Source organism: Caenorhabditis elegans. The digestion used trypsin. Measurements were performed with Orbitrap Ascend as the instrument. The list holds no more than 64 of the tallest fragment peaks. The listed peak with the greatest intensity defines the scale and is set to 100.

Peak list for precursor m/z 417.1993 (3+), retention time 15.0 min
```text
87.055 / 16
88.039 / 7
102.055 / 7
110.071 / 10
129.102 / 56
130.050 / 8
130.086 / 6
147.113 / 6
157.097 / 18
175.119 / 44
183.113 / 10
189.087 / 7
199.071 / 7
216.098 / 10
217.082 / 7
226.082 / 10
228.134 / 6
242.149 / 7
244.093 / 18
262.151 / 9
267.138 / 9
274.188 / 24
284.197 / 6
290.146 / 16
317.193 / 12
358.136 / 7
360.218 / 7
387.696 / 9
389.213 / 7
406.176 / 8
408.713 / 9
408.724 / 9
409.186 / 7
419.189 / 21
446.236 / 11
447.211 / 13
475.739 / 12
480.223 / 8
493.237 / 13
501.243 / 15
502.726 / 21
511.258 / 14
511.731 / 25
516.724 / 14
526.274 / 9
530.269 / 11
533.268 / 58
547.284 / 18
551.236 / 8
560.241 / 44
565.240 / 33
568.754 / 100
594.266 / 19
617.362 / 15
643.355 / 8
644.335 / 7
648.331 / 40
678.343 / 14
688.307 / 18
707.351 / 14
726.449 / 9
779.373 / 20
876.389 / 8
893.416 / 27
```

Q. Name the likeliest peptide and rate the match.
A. INENMTKEDR, probability 99%

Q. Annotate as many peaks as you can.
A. [(87.055, "N immonium"), (88.039, "D immonium"), (102.055, "E immonium"), (175.119, "y1"), (228.134, "b2"), (290.146, "y2"), (358.136, "int(NEN)"), (419.189, "y3"), (447.211, "y7++"), (502.726, "y8-H2O++"), (511.731, "y8++"), (547.284, "y4"), (560.241, "y9-NH3++"), (568.754, "y9++"), (648.331, "y5"), (779.373, "y6"), (876.389, "y7-NH3"), (893.416, "y7")]

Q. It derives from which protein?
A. Condensin complex subunit capg-1 (capg-1, G5EFJ4), residues 64 to 73.

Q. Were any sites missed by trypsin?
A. 1, C-terminal to K7.